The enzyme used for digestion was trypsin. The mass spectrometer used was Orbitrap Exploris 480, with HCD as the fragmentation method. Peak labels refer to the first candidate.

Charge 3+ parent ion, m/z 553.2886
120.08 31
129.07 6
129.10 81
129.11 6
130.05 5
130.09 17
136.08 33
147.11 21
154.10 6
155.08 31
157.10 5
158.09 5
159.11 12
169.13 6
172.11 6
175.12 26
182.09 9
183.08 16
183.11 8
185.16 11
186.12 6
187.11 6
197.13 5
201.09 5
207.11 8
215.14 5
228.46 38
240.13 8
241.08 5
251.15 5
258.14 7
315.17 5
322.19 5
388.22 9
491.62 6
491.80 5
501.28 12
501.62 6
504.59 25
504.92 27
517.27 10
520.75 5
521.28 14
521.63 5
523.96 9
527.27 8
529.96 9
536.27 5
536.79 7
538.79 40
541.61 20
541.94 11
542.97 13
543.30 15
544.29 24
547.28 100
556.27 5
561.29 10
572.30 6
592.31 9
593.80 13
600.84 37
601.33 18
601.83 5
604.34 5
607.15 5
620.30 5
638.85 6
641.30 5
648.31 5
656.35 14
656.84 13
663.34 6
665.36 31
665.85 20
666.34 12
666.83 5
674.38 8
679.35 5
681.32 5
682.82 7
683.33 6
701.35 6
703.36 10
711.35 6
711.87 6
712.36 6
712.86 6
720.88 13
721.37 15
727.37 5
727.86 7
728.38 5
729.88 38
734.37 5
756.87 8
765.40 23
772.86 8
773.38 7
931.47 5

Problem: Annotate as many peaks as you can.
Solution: 129.10 (y1-H2O) | 129.11 (R immonium) | 130.09 (y1-NH3) | 147.11 (y1) | 172.11 (a2) | 182.09 (b2-H2O) | 183.08 (b2-NH3) | 258.14 (y2-H2O) | 544.29 (y8^2+) | 547.28 (precursor-H2O^3+) | 561.29 (y4) | 592.31 (y9-NH3^2+) | 600.84 (y9^2+) | 656.35 (y10-H2O^2+) | 656.84 (y10-NH3^2+) | 665.36 (y10^2+) | 674.38 (y5) | 683.33 (b11-NH3^2+) | 720.88 (y11-H2O^2+) | 721.37 (y11-NH3^2+) | 727.37 (b6) | 729.88 (y11^2+) | 756.87 (y12-NH3^2+) | 765.40 (y12^2+) | 931.47 (y7)

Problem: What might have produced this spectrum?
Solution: QAEELREQLEREK
Estimated probability: 0.99

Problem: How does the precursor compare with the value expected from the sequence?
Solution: The error is +0.5 ppm relative to the theoretical m/z of 553.2883.

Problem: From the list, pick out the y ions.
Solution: y1, y4, y5, y7, y8, y9, y10, y11 and y12.

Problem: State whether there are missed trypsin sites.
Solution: Yes, 2: after R6 and R11.

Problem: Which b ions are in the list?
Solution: b6.